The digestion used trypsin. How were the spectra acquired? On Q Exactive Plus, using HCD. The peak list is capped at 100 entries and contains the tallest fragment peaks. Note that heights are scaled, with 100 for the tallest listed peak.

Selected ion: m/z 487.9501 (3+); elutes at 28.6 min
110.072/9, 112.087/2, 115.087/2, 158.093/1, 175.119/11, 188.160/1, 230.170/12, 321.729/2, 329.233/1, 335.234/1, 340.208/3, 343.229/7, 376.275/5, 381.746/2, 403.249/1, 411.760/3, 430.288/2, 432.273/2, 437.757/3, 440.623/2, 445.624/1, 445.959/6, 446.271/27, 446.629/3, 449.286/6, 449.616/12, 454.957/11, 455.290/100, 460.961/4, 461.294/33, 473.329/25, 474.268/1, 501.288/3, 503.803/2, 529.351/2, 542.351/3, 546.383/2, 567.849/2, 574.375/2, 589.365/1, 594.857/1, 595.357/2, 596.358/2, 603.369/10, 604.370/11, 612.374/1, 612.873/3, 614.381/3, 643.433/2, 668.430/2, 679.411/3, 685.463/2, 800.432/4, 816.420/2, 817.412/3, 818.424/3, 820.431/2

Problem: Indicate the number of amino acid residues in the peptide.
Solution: Peptide length = 8 residues.

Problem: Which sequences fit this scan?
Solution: [+229.1629]-LSVRHS[+79.9663]PK[+229.1629]
Confidence: secure
Lower-ranked matches: none close

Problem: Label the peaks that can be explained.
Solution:
p-H3PO4 3+	455.290
b6-H3PO4 2+	446.271
y2	473.329
cleaved tag	230.170
imm H	110.072
b4 2+	343.229
y1	376.275
y3-H3PO4	542.351
y4-H3PO4	679.411
y4-H3PO4 2+	340.208
b5 2+	411.760
b4-NH3	668.430
b2	430.288
imm R-NH3	112.087
b4	685.463
b3	529.351
b5-NH3 2+	403.249

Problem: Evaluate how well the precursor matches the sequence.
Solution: The calculated m/z equals 487.9496; accordingly, the error equals +1.0 ppm.

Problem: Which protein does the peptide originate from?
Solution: Epidermal growth factor receptor kinase substrate 8-like protein 2 (Eps8l2, Q99K30), residues 457 to 464.